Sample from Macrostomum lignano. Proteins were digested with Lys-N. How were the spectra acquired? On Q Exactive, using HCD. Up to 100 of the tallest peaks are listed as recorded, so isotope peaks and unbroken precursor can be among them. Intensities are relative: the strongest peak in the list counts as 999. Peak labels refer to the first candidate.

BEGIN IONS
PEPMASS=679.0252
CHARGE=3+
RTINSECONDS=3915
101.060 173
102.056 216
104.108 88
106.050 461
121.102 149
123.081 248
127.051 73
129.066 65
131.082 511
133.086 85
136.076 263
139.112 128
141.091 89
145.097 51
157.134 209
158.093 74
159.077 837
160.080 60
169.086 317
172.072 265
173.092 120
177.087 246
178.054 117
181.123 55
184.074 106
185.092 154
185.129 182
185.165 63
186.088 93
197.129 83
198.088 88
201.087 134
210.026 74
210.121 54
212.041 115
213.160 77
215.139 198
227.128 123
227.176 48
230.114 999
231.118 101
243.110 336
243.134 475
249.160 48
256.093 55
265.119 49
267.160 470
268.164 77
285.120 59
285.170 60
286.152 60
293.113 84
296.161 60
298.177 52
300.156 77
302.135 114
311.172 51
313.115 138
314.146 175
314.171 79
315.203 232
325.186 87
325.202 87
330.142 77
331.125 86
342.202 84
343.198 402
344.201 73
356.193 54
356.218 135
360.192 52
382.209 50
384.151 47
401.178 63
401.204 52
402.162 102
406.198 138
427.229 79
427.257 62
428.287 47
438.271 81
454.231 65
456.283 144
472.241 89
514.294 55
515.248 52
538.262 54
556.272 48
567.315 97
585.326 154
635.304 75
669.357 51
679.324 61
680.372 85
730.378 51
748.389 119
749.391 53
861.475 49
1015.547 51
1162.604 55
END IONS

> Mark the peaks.
  102.056 immonium E
  106.050 y1
  131.082 a2
  136.076 immonium Y
  159.077 b2
  160.080 b2 13C
  177.087 y2
  230.114 b3
  231.118 b3 13C
  243.110 int(AGN)
  296.161 int(ELA-H2O)
  300.156 int(AEV)
  302.135 int(TAE)
  314.146 int(AGNA)
  314.171 int(ELA)
  315.203 a4
  325.186 b4-H2O
  330.142 y4-H2O
  331.125 y4-NH3
  342.202 int(EVL)
  343.198 b4
  344.201 b4 13C
  356.193 int(LAGN)
  356.218 int(ILE)
  401.178 y5-H2O
  401.204 int(TAEV)
  402.162 y5-NH3
  406.198 int(LEY)
  427.257 int(AILE)
  428.287 a5
  438.271 b5-H2O
  456.283 b5
  515.248 y6-NH3
  567.315 b6-H2O
  585.326 b6
  730.378 b7-H2O
  748.389 b7
  749.391 b7 13C
  861.475 b8
  1015.547 b10-H2O
  1162.604 b11

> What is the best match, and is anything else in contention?
SAAILEYLTAEVLELAGNAS
Confidence: confident

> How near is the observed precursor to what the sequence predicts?
Error in ppm: +0.8 (calculated m/z 679.0246).

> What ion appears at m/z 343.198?
m/z 343.198 represents b4, namely the first 4 residues (SAAI), charge 1+.